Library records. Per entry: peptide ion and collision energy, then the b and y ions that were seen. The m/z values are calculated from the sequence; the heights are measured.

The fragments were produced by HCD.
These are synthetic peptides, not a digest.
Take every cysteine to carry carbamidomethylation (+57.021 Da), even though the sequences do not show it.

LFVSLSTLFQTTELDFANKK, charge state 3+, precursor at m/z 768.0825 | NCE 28
147.113 4 y1
261.160 71 b2
360.228 9 b3
447.260 5 b4
607.356 7 y5
647.836 3 y11 2+
721.370 6 y12 2+
722.383 5 y6
777.912 6 y13 2+
828.436 12 y14 2+
871.952 54 y15 2+
928.494 22 y16 2+
964.510 4 y8
972.010 92 y17 2+
1021.544 100 y18 2+
1065.557 4 y9
1095.078 11 y19 2+
1166.605 8 y10
1294.664 9 y11
1441.732 10 y12

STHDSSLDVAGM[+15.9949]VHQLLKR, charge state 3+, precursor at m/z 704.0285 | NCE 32
175.119 100 y1
189.087 21 b2
303.214 24 y2
326.146 51 b3
397.753 47 y6 2+
416.298 23 y3
441.173 60 b4
528.205 35 b5
529.382 34 y4
549.316 26 y9 2+
584.835 29 y10 2+
634.369 47 y11 2+
657.441 54 y5
691.882 38 y12 2+
727.322 18 b14 2+
748.424 24 y13 2+
794.500 78 y6
843.348 45 b8
892.970 91 y16 2+
942.416 31 b9
961.499 23 y17 2+
1097.625 20 y9

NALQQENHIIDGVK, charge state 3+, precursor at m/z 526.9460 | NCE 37
147.113 100 y1
152.105 1 y3 2+
186.087 81 b2
246.181 12 y2
299.171 32 b3
303.203 98 y3
391.232 5 y7 2+
418.230 46 y4
448.253 10 y8 2+
512.775 8 y9 2+
531.314 60 y5
576.804 9 y10 2+
640.833 7 y11 2+
697.375 8 y12 2+
732.894 2 y13 2+
781.457 19 y7
895.500 19 y8
1024.542 17 y9
1152.601 11 y10

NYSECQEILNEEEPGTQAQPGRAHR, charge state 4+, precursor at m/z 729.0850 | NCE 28
175.119 4 y1
278.114 7 b2
347.199 1 y6 2+
365.146 1 b3
411.228 1 y7 2+
425.894 22 y12 3+
446.747 2 y8 2+
468.908 1 y13 3+
494.188 1 b4
510.776 3 y9 2+
561.300 2 y10 2+
589.810 6 y11 2+
592.951 1 y16 3+
630.645 1 y17 3+
638.337 100 y12 2+
654.219 2 b5
668.340 1 y18 3+
702.858 22 y13 2+
767.379 27 y14 2+
782.277 3 b6
807.384 1 y21 3+
831.901 15 y15 2+
888.922 30 y16 2+
911.320 12 b7
945.464 12 y17 2+
1002.006 3 y18 2+
1024.404 9 b8
1066.528 1 y19 2+
1137.488 2 b9
1251.531 1 b10
1380.574 1 b11

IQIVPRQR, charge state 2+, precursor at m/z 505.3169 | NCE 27
175.119 47 y1
242.150 100 b2
278.669 11 y4 2+
303.178 20 y2
328.204 16 y5 2+
355.234 56 b3
384.746 12 y6 2+
448.775 45 y7 2+
454.302 8 b4
556.331 59 y4
655.400 15 y5
707.456 7 b6
768.484 49 y6
835.515 20 b7

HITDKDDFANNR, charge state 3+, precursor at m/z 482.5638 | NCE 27
175.119 5 y1
202.106 1 y3 2+
237.625 1 y4 2+
251.150 47 b2
289.162 14 y2
298.164 2 b5 2+
311.159 5 y5 2+
352.198 3 b3
355.677 33 b6 2+
368.672 1 y6 2+
403.205 34 y3
413.190 64 b7 2+
467.225 19 b4
474.242 84 y4
486.725 18 b8 2+
490.233 21 y8 2+
522.243 5 b9 2+
547.747 10 y9 2+
579.265 2 b10 2+
595.320 6 b5
598.271 100 y10 2+
621.310 61 y5
636.286 1 b11 2+
654.813 52 y11 2+
710.347 6 b6
736.337 30 y6
825.374 4 b7
851.364 20 y7
979.459 2 y8
1094.486 1 y9

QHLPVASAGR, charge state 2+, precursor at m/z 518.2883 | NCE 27
175.119 1 y1
266.125 17 b2
329.188 4 y7 2+
379.209 25 b3
385.730 3 y8 2+
390.210 3 y4
454.259 5 y9 2+
461.247 6 y5
560.315 2 y6
657.368 100 y7
770.452 28 y8

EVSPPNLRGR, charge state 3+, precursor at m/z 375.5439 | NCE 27
175.119 2 y1
229.118 2 b2
232.140 1 y2
251.166 1 y4 2+
308.188 2 y5 2+
356.714 69 y6 2+
405.241 69 y7 2+
448.757 100 y8 2+
498.291 3 y9 2+
501.326 1 y4
615.369 1 y5
712.421 4 y6

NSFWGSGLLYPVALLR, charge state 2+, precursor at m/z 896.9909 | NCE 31
175.119 32 y1
202.082 27 b2
288.203 4 y2
349.151 66 b3
401.287 5 y3
472.324 8 y4
535.230 9 b4
592.251 9 b5
668.445 97 y6
831.509 73 y7
849.389 3 b8
944.593 62 y8
1057.677 15 y9
1114.698 47 y10
1201.730 35 y11
1258.752 100 y12
1444.831 37 y13